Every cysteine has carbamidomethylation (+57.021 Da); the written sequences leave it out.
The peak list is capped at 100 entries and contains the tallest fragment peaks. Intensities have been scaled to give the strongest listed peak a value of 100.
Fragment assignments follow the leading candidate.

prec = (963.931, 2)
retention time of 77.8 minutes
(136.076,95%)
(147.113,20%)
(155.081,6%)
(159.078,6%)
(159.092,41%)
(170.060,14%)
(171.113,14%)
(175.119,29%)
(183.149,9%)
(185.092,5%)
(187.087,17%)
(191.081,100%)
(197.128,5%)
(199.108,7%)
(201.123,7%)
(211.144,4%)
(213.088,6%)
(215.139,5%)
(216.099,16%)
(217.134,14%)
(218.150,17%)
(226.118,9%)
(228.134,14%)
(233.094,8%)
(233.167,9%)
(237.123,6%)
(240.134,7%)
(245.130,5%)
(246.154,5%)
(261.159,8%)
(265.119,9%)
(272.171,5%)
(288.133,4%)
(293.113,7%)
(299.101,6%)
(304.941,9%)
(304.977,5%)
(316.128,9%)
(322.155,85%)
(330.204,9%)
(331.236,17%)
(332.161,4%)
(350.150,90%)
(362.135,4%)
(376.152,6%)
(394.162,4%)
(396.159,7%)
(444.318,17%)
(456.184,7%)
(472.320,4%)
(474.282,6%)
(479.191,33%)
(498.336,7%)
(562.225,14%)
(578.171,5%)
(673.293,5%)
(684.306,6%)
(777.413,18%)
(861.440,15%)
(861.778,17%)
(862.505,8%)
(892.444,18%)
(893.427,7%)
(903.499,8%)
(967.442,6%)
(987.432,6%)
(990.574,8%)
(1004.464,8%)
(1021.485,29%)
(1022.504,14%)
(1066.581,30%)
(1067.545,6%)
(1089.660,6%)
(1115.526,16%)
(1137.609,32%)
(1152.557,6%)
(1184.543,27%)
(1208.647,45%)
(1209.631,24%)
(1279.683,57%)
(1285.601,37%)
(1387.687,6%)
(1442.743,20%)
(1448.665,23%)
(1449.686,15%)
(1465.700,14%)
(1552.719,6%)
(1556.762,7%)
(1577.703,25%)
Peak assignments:
147.113	y1 +K
218.150	y2 +A
331.236	y3 +I
444.318	y4 +L
777.413	y7 +SMD
892.444	y8 +D
1021.485	y9 +E
1184.543	y10 +Y
1285.601	y11 +T
1448.665	y12 +Y
1577.703	y13 +E
350.150	b2 +YW
479.191	b3 +E
201.123	y2-17
1004.464	y9-17
322.155	a2
237.123	internal-YT-28
265.119	internal-YT
288.133	internal-WE-28
293.113	internal-EY
316.128	internal-WE
376.152	internal-EYT-18
394.162	internal-EYT
136.076	imm. Y
159.092	imm. W
Top hit: YWEYTYEDSMDLIAK
Chance of being right: 99%
PTMs: none | Chemical formula: C89H123N17O29S | Calculated mass: 1925.8393 Da | Matched intensity: 45% | Backbone bonds with an ion: 11 of 14 | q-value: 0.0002 | Neutral mass: 1925.847 Da | Order not fixed by the main ion series: Y1-W2, S9-D11
Looks chimeric with: VGLTNYAAAYCTGLLIAR/2 at m/z 964.01, with y1 175.119, y2 246.154, y4 472.320, b9 861.440, y10 1137.609, y11 1208.647, y12 1279.683, y13 1442.743

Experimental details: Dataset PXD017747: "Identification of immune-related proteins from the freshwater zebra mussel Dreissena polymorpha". The sample was prepared from Dreissena polymorpha. Proteins were subjected to digestion with trypsin. Instrument used: Q Exactive HF.